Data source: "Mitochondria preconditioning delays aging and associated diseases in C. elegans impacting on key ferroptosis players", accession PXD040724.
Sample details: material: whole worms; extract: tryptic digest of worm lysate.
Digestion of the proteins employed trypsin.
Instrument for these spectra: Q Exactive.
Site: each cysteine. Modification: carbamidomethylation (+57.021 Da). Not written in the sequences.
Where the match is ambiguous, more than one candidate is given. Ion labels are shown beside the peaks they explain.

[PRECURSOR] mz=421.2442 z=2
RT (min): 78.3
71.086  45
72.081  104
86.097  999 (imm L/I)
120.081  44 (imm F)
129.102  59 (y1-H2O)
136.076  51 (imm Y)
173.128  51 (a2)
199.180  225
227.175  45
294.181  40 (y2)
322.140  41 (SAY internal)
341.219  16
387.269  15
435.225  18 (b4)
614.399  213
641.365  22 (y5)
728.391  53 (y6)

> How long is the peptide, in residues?
A total of 7 residues.

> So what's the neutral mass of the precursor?
Computed: 840.474 Da. Method: (m/z − 1.00728) × 2.

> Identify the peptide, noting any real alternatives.
ISAYLFK
ID confidence: high

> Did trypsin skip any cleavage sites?
Zero.